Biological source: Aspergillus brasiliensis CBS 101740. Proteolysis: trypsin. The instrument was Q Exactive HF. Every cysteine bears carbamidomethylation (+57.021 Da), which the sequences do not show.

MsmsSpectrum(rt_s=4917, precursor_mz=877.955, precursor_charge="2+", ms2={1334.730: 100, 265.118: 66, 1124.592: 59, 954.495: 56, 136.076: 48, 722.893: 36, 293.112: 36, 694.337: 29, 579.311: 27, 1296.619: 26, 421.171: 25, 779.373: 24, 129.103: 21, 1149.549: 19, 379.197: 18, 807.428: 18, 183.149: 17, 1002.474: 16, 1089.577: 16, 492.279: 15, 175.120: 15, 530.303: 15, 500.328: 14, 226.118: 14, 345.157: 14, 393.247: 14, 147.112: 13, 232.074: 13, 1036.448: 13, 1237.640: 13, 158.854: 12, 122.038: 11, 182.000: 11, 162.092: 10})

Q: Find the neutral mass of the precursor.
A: 1753.895 Da, which is the difference m/z − 1.00728 multiplied by 2.

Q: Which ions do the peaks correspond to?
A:
m/z 147.112: y1 +K
m/z 393.247: y3 +FV
m/z 579.311: y5 +GE
m/z 694.337: y6 +D
m/z 807.428: y7 +I
m/z 954.495: y8 +F
m/z 1124.592: y10 +GL
m/z 1334.730: y12 +PL
m/z 293.112: b2 +YE
m/z 421.171: b3 +Q
m/z 129.103: y1-18
m/z 722.893: y13-18^2
m/z 265.118: a2
m/z 226.118: internal QP
m/z 136.076: imm Y

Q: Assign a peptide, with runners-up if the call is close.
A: YEQPLGLFIDGEFVK
Chance of being right: 99%

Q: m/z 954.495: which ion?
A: The ion at m/z 954.495 is y8, corresponding to the last 8 residues (FIDGEFVK), charge 1+.